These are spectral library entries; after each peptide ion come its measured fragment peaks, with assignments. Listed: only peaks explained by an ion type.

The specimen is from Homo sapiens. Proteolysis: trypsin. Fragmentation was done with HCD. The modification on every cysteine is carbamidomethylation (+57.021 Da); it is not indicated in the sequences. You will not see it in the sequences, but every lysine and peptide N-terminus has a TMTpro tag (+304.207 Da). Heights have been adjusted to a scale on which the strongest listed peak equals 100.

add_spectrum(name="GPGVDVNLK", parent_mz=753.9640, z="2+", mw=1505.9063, m_z=[305.22, 362.24, 369.18, 451.32, 516.31, 564.41, 587.39, 615.38, 678.45, 730.41, 777.52, 829.48, 830.48, 892.54, 943.52], height=[60, 56, 15, 100, 17, 24, 15, 20, 35, 67, 29, 23, 24, 16, 23], ann=["tag ion", "b1", "internal PGVD", "y1", "b3", "y2", "a4", "b4", "y3", "b5", "y4", "b6", "b6 isotope", "y5", "b7"])
Chance of being right: 0.99

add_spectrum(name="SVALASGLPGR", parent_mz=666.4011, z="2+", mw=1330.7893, m_z=[158.09, 175.12, 215.11, 305.21, 312.17, 329.19, 392.25, 491.32, 499.30, 562.35, 586.33, 657.36, 675.44, 746.47, 770.45, 833.51, 841.49, 872.51, 890.53, 940.55, 975.62, 1003.61], height=[13, 46, 12, 12, 100, 62, 37, 24, 18, 60, 24, 26, 47, 27, 23, 16, 37, 22, 51, 30, 13, 27], ann=["y1-NH3", "y1", "y2-NH3", "tag ion", "y3-NH3", "y3", "b1", "b2", "y5", "b3", "y6", "y7", "b4", "b5", "y8", "b6", "y9", "b7-H2O", "b7", "y10", "a8", "b8"])
Chance of being right: 0.99

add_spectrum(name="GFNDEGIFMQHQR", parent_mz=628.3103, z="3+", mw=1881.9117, m_z=[110.07, 120.08, 175.12, 245.08, 266.12, 286.15, 303.18, 305.22, 350.17, 362.24, 423.21, 423.70, 440.24, 481.31, 509.30, 551.27, 568.29, 623.35, 682.31, 699.33, 721.35, 738.37, 829.38, 846.40, 867.42, 906.43, 907.41, 924.44, 959.48, 1009.53, 1016.51, 1037.52, 1145.55], height=[24, 79, 23, 6, 9, 7, 17, 6, 6, 35, 11, 9, 27, 7, 31, 10, 35, 30, 7, 55, 7, 70, 13, 100, 22, 5, 6, 82, 10, 8, 29, 14, 6], ann=["Imm-H", "Imm-F", "y1", "internal DE", "internal QH", "y2-NH3", "y2", "tag ion", "y5 2+", "b1", "y3-NH3", "y6 2+", "y3", "a2", "b2", "y4-NH3", "y4", "b3", "y5-NH3", "y5", "b4-NH3", "b4", "y6-NH3", "y6", "b5", "b6-H2O", "b6-NH3", "b6", "y7", "a7", "y8", "b7", "y9"])
Chance of being right: 0.99

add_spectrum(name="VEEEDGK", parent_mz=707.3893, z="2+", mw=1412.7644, m_z=[305.21, 376.29, 404.28, 451.32, 508.34, 533.33, 623.37, 634.37, 662.37, 698.38, 752.41, 763.42, 791.41, 881.45, 906.44, 963.46, 1010.49], height=[53, 39, 70, 29, 100, 39, 30, 9, 33, 8, 22, 11, 31, 26, 94, 23, 49], ann=["tag ion", "a1", "b1", "y1", "y2", "b2", "y3", "a3", "b3", "precursor-H2O 2+", "y4", "a4", "b4", "y5", "b5", "b6", "y6"])
Chance of being right: 0.99